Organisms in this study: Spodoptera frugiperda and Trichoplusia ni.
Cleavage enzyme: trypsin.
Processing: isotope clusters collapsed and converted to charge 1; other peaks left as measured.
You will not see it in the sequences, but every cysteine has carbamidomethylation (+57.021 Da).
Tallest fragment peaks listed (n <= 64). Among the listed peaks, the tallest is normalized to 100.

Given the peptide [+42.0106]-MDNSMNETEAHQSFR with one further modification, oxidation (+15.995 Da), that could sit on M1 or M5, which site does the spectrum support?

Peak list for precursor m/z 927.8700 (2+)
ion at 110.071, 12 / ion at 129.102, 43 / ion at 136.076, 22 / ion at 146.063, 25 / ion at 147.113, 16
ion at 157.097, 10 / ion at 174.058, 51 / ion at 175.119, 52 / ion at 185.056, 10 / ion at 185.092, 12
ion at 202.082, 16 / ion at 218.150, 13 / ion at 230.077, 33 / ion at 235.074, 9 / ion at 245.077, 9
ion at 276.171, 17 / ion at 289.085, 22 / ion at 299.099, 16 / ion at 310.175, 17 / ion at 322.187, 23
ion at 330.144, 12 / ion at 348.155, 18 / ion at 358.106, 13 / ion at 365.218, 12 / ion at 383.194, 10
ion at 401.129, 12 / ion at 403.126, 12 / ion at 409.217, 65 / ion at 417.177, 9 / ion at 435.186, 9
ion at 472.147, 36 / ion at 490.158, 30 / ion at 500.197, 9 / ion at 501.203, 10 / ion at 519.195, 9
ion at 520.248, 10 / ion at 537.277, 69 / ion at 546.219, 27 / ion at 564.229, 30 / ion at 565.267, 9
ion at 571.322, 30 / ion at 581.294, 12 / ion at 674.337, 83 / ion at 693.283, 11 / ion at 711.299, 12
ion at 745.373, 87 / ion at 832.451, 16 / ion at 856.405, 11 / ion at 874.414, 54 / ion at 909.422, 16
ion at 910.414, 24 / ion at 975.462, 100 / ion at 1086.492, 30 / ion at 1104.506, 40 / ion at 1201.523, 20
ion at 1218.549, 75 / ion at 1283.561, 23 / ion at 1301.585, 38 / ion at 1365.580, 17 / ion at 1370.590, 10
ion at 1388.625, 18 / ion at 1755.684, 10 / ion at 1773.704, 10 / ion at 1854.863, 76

[+42.0106]-MDNSM[+15.9949]NETEAHQSFR, modified at M5. b1 at 174.058, b2 at 289.085 and b4 at 490.158 can be explained by M5 but not by M1.

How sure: secure
What each peak is: imm. H 110.071; a1 146.063; b1 174.058; y1 175.119; internal-NS 202.082; internal-DN 230.077; internal-SM[+15.9949] 235.074; b2 289.085; y2 322.187; b3 403.126; y3 409.217; b4-18 472.147; b4 490.158; y4-17 520.248; y4 537.277; y5 674.337; y6 745.373; y7-18 856.405; y7 874.414; y8 975.462; y9-18 1086.492; y9 1104.506; y10-17 1201.523; y10 1218.549; y11-64 1301.585; y11 1365.580; y12-64 1388.625